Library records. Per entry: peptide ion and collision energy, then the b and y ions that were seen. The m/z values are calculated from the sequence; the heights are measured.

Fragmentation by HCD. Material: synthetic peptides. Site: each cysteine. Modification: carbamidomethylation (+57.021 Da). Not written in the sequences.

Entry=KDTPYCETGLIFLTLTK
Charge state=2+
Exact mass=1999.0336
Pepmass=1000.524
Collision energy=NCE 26
# m/e|I(rel)|label
147.113|0.260|y1
244.129|0.290|b2
248.160|0.840|y2
345.177|1.000|b3
361.245|0.550|y3
442.230|0.040|b4
462.292|0.840|y4
575.376|0.390|y5
583.263|0.110|b10++
605.293|0.140|b5
639.805|0.220|b11++
698.381|0.040|y12++
713.340|0.370|b12++
722.445|0.630|y6
765.324|0.170|b6
769.882|0.210|b13++
779.913|0.020|y13++
820.405|0.320|b14++
828.439|0.800|y14++
835.529|0.270|y7
876.948|0.040|b15++
878.963|0.740|y15++
894.366|0.320|b7
927.471|0.410|b16++
936.477|0.090|y16++
948.613|0.100|y8
995.414|0.260|b8
1005.634|0.320|y9
1052.435|0.070|b9
1106.682|0.460|y10
1165.519|0.370|b10
1235.725|0.340|y11
1278.604|0.880|b11
1395.755|0.430|y12
1425.672|0.380|b12
1538.756|0.340|b13
1558.819|0.100|y13
1639.804|0.210|b14
1655.871|0.910|y14
1752.888|0.180|b15
1756.919|0.140|y15
1853.935|0.100|b16
1871.946|0.140|y16
$$$$

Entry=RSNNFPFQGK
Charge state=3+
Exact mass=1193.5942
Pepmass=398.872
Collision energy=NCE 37
# m/e|I(rel)|label
147.113|0.130|y1
204.134|0.170|y2
240.134|0.020|y4++
244.140|0.090|b2
288.661|0.050|y5++
332.193|0.150|y3
358.183|0.410|b3
472.226|1.000|b4
479.261|0.170|y4
576.314|0.220|y5
619.295|0.030|b5
$$$$

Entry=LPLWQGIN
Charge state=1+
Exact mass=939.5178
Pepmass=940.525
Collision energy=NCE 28
# m/e|I(rel)|label
211.144|0.330|b2
324.228|0.360|b3
431.225|0.440|y4
510.307|0.550|b4
617.304|0.350|y5
638.366|1.000|b5
695.388|0.750|b6
808.472|0.780|b7
827.441|0.410|y7
$$$$

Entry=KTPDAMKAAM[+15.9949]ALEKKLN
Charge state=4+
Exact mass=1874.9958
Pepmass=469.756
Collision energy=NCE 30
# m/e|I(rel)|label
133.061|0.304|y1
230.150|0.114|b2
246.145|0.076|y2
316.192|0.025|y5++
354.509|0.038|b10+++
372.734|0.051|y6++
374.240|0.114|y3
411.573|0.089|y11+++
442.230|0.127|b4
455.253|0.063|y12+++
457.742|0.152|b9++
478.932|0.228|y13+++
481.771|0.063|y8++
502.335|0.177|y4
513.267|0.076|b5
517.289|0.101|y9++
531.260|0.063|b10++
544.293|0.240|b15+++
549.625|1.000|y15+++
552.808|0.329|y10++
566.778|0.127|b11++
583.308|0.354|y16+++
616.855|0.266|y11++
631.377|0.228|y5
644.307|0.089|b6
682.375|0.076|y12++
717.894|0.101|y13++
744.461|0.063|y6
775.407|0.215|y14++
815.499|0.038|y7
823.934|0.038|y15++
$$$$

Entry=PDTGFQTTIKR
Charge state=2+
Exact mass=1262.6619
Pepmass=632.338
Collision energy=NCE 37
# m/e|I(rel)|label
175.119|0.660|y1
213.087|1.000|b2
303.214|0.200|y2
314.135|0.270|b3
371.156|0.130|b4
373.730|0.040|y6++
416.298|0.130|y3
447.264|0.060|y7++
475.775|0.090|y8++
517.346|0.270|y4
518.225|0.070|b5
526.298|0.170|y9++
583.812|0.060|y10++
618.393|0.750|y5
646.283|0.030|b6
746.452|0.810|y6
893.520|0.400|y7
950.542|0.730|y8
1051.589|0.850|y9
1166.616|0.720|y10
$$$$

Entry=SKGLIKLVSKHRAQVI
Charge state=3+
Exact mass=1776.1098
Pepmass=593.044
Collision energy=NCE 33
# m/e|I(rel)|label
132.102|0.070|y1
216.134|0.230|b2
231.170|0.030|y2
273.156|0.030|b3
362.217|0.080|y6++
386.240|0.040|b4
426.264|0.040|y7++
469.780|0.050|y8++
499.324|0.060|b5
519.314|0.030|y9++
527.853|0.030|b10++
575.856|0.060|y10++
586.367|0.100|y5
639.904|0.200|y11++
696.446|0.190|y12++
709.951|0.020|b13++
723.426|0.270|y6
752.988|0.080|y13++
773.981|0.130|b14++
781.499|1.000|y14++
823.515|0.060|b15++
839.571|0.050|b8
851.521|0.050|y7
938.553|0.200|y8
1037.621|0.140|y9
1150.705|0.090|y10
$$$$

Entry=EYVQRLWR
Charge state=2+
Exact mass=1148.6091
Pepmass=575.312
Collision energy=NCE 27
# m/e|I(rel)|label
175.119|0.540|y1
293.113|0.200|b2
315.695|0.010|y4++
361.198|0.130|y2
379.725|0.030|y5++
392.182|0.030|b3
429.259|0.060|y6++
474.282|0.160|y3
488.256|0.020|b7++
510.791|1.000|y7++
676.341|0.070|b5
758.442|0.030|y5
789.425|0.110|b6
857.510|0.020|y6
975.505|0.320|b7
$$$$

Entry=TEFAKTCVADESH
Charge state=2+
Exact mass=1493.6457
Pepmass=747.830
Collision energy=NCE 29
# m/e|I(rel)|label
156.077|1.000|y1
231.098|0.790|b2
243.109|0.480|y2
372.151|0.200|y3
378.166|0.550|b3
449.203|0.200|b4
487.178|0.190|y4
523.732|0.220|y9++
558.215|0.300|y5
559.251|0.180|y10++
562.258|0.010|b10++
577.298|0.080|b5
632.785|0.630|y11++
657.284|0.150|y6
678.346|0.160|b6
697.306|0.070|y12++
817.315|0.270|y7
838.376|0.050|b7
918.362|0.680|y8
937.445|0.090|b8
1008.482|0.040|b9
1046.457|0.320|y9
1117.494|0.230|y10
1123.509|0.120|b10
1252.551|0.070|b11
1264.563|0.180|y11
1339.583|0.100|b12
$$$$

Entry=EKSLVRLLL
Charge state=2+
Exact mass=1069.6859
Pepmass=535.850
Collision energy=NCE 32
# m/e|I(rel)|label
132.102|0.040|y1
245.186|0.030|y2
258.145|0.040|b2
345.177|0.040|b3
357.219|0.010|b6++
470.303|0.030|b8++
471.329|0.080|y8++
514.371|0.130|y4
613.440|0.210|y5
713.430|0.020|b6
726.524|0.180|y6
813.556|1.000|y7
826.515|0.020|b7
939.599|0.020|b8
$$$$

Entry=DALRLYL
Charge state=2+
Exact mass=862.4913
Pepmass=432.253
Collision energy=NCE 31
# m/e|I(rel)|label
132.102|0.370|y1
187.071|0.210|b2
228.632|0.040|b4++
295.165|0.110|y2
300.155|0.020|b3
456.257|0.570|b4
564.350|0.440|y4
569.341|0.420|b5
677.434|1.000|y5
732.404|0.310|b6
748.472|0.050|y6
$$$$

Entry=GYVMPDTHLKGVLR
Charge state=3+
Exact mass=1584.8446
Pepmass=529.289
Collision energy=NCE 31
# m/e|I(rel)|label
175.119|0.030|y1
221.092|0.260|b2
320.160|0.180|b3
411.769|0.030|y7++
444.293|0.050|y4
451.201|0.020|b4
462.293|0.160|y8++
519.806|0.060|y9++
568.333|1.000|y10++
572.388|0.070|y5
633.853|0.460|y11++
683.387|0.160|y12++
685.472|0.060|y6
822.531|0.030|y7
923.578|0.020|y8
1038.605|0.020|y9
1135.658|0.060|y10
$$$$

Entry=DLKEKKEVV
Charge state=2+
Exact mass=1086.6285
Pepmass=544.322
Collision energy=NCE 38
# m/e|I(rel)|label
118.086|0.410|y1
217.155|0.550|y2
229.118|0.430|b2
357.213|0.340|b3
371.727|0.560|b6++
430.266|0.580|y7++
436.248|0.370|b7++
474.292|0.380|y4
485.782|0.650|b8++
486.256|0.550|b4
486.808|0.380|y8++
602.387|0.430|y5
614.351|0.870|b5
731.430|0.580|y6
742.446|1.000|b6
859.525|0.540|y7
871.488|0.340|b7
970.557|0.060|b8
$$$$

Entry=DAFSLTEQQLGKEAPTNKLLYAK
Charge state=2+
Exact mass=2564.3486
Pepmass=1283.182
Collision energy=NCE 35
# m/e|I(rel)|label
147.113|0.259|y1
187.071|0.271|b2
218.150|0.424|y2
334.140|0.753|b3
381.213|1.000|y3
421.172|0.812|b4
494.297|0.917|y4
534.256|0.329|b5
607.381|0.577|y5
635.304|0.435|b6
735.476|0.235|y6
764.346|0.177|b7
837.483|0.047|y15++
849.519|0.118|y7
901.512|0.659|y16++
950.567|0.082|y8
966.033|0.106|y17++
1016.557|0.259|y18++
1020.463|0.329|b9
1036.537|0.224|b19++
1047.620|0.977|y9
1073.099|0.106|y19++
1093.079|0.177|b20++
1116.615|0.129|y20++
1118.657|0.588|y10
1133.547|0.224|b10
1174.610|0.059|b21++
1190.150|0.071|y21++
1225.668|0.129|y22++
1247.699|0.329|y11
1375.794|0.118|y12
1432.816|0.388|y13
1447.706|0.129|b13
1518.743|0.094|b14
1545.900|0.106|y14
$$$$